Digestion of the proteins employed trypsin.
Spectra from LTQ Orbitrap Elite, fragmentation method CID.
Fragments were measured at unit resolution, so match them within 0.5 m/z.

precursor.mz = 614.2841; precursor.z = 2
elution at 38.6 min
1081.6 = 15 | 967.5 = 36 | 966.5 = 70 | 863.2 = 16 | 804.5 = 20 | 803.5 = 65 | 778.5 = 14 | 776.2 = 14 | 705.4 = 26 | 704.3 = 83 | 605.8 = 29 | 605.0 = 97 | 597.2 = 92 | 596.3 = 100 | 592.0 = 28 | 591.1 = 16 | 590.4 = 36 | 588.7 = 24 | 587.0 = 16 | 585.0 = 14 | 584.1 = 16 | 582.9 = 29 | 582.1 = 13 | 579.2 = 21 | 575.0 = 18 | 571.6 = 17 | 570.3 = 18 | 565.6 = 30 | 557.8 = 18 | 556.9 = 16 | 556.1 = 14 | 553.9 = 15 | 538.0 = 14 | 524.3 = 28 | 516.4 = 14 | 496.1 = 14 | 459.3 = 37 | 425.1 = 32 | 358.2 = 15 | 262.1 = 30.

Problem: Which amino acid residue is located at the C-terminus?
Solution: Arginine, symbol R.

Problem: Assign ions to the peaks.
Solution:
459.3	y4
590.4	y5 +M
704.3	y6 +N
803.5	y7 +V
966.5	y8 +Y
262.1	b2 +NM[Oxidation]
425.1	b3 +Y
524.3	b4 +V
605.0	parent-H2O++
705.4	y6 isotope
804.5	y7 isotope
967.5	y8 isotope

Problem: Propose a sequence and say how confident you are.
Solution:
1) NM[Oxidation]YVNMNVAR | 0.99

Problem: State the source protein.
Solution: Filamentation induced by cAMP protein fic (SAMEA1710456_00769, A0AAX3GX72), residues 11 to 20; it is shared, with other genes numbering 3.

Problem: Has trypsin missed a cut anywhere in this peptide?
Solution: No.

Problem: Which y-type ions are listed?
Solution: y4, y5, y6, y7 and y8.